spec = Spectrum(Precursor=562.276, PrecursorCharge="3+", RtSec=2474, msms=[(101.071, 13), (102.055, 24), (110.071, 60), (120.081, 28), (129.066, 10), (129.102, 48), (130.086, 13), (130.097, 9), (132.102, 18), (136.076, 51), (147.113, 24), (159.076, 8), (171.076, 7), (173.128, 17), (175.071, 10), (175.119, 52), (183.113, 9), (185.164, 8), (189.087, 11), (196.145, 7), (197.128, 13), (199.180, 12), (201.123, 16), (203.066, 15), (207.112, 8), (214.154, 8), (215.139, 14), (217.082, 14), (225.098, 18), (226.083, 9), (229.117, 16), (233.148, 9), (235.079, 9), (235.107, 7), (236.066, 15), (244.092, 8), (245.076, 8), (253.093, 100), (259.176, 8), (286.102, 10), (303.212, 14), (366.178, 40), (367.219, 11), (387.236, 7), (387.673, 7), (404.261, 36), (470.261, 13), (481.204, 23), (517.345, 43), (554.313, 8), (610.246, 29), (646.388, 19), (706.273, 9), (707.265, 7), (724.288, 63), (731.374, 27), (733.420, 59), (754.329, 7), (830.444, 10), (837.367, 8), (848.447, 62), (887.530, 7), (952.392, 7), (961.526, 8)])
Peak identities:
ion	m/z
y1	175.119
y2	303.212
y3	404.261
y4	517.345
y4^2	259.176
y5	646.388
y6	733.420
y7	848.447
y8	961.526
b2	253.093
b3	366.178
b4	481.204
b5	610.246
b6	724.288
b7	837.367
b8	952.392
y3-NH3	387.236
b2-H2O	235.079
b6-H2O	706.273
b6-NH3	707.265
a2	225.098
internal DS-CO	175.071
internal SE-CO	189.087
internal LT-H2O	197.128
internal ID-CO	201.123
internal DS	203.066
internal LT	215.139
internal SE	217.082
internal EN-H2O	226.083
internal ID	229.117
internal EN	244.092
internal DE	245.076
immonium E	102.055
immonium H	110.071
Match: DHIDENLDSELTKR
Confidence: near certain
Mods: none
Molecular formula: C69H113N21O28
Intensity explained: 66%
Backbone bonds with an ion: 12 of 13
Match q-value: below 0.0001
Protein match: IP09819p (Dmel\CG15602, Q4QQ70)
Species: Drosophila melanogaster
Measured neutral mass: 1683.806 Da
Order taken from the database: D1-H2

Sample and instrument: Taxon: Drosophila melanogaster. The protease here was trypsin. Instrument: Q Exactive (fragmentation by HCD).